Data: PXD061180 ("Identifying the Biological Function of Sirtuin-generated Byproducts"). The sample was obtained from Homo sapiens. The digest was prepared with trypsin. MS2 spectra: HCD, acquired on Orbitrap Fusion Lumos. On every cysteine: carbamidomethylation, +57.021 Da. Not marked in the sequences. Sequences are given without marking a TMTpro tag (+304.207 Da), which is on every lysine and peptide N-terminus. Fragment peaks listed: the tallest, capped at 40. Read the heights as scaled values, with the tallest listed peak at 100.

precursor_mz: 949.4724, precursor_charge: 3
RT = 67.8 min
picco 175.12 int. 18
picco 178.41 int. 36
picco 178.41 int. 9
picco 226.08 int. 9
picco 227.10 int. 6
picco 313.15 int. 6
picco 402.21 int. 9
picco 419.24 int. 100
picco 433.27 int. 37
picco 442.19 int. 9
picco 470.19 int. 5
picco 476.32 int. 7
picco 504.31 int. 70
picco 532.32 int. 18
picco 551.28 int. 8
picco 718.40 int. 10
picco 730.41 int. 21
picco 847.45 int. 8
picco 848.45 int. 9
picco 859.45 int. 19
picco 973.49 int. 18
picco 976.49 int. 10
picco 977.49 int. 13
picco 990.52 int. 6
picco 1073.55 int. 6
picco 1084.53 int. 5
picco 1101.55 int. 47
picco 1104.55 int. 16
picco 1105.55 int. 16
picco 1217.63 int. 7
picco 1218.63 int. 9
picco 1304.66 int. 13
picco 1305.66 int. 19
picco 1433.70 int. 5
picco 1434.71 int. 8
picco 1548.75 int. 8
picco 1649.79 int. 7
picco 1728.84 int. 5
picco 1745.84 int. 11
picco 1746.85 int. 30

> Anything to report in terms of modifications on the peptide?
No modification to report.

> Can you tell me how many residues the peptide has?
Peptide length = 21 residues.

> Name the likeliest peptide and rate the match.
QAPEENQPTNESLQEEWIPFR 0.99

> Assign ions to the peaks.
y1 at 175.12, internal PE at 227.10, internal PTN at 313.15, y3-NH3 at 402.21, y3 at 419.24, b1 at 433.27, internal PTNE at 442.19, internal PEEN at 470.19, a2 at 476.32, b2 at 504.31, y4 at 532.32, y5 at 718.40, b4 at 730.41, y6 at 847.45, y6 M+1 at 848.45, b5 at 859.45, b6 at 973.49, y7 at 976.49, a7 at 1073.55, b7-NH3 at 1084.53, b7 at 1101.55, y8 at 1104.55, y8 M+1 at 1105.55, y9 at 1217.63, y9 M+1 at 1218.63, y10 at 1304.66, y10 M+1 at 1305.66, y11 at 1433.70, y11 M+1 at 1434.71, y14-NH3 at 1728.84, y14 at 1745.84

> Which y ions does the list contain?
y1, y3, y4, y5, y6, y7, y8, y9, y10, y11 and y14.

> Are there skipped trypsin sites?
Zero.